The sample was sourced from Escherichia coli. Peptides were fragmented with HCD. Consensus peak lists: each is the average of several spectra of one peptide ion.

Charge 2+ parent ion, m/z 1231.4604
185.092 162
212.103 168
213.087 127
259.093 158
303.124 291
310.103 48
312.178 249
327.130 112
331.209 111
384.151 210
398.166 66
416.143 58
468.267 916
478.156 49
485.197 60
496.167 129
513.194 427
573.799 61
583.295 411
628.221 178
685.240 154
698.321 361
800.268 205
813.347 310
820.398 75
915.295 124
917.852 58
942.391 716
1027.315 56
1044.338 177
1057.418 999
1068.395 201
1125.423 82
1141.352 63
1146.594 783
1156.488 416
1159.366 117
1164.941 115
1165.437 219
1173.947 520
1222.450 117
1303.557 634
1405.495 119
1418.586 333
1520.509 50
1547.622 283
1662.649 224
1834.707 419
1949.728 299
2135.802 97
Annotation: 312.178 = y_2 +RH, 468.267 = y_4 +GV, 583.295 = y_5 +D, 698.321 = y_6 +D, 813.347 = y_7 +D, 942.391 = y_8 +E, 1057.418 = y_9 +D, 1156.488 = y_10 +V, 1303.557 = y_11 +F, 1418.586 = y_12 +D, 1547.622 = y_13 +E, 1662.649 = y_14 +D, 1834.707 = y_16 +GD, 917.852 = y_16++, 1949.728 = y_17 +D, 2135.802 = y_19 +GE, 1068.395 = y_19++, 1125.423 = y_20++ +N, 1173.947 = y_21++ +P, 213.087 = b_2 +DP, 327.130 = b_3 +N, 384.151 = b_4 +G, 513.194 = b_5 +E, 628.221 = b_6 +D, 685.240 = b_7 +G, 800.268 = b_8 +D, 915.295 = b_9 +D, 1044.338 = b_10 +E, 1159.366 = b_11 +D, 1405.495 = b_13 +FV, 1164.941 = y_21-H2O++, 1165.437 = y_21-NH3++, 310.103 = b_3-NH3, 496.167 = b_5-NH3, 1027.315 = b_10-NH3, 1141.352 = b_11-H2O, 185.092 = a_2, 485.197 = a_5, 1222.450 = parent-H2O++, 212.103 = int. PN, 398.166 = int. PNGE, 416.143 = int. NGED
What it could be:
- DPNGEDGDDEDFVDEDDDGVRH (prob. 99%)
Modifications: none
Elemental formula: C97H136N28O48
Monoisotopic mass: 2460.9062 Da
Bond coverage: 19 of 21
Protein match: Regulator of ribonuclease activity B (rraB, P0AF90)
Location: 117-138
Protein's organism: Escherichia coli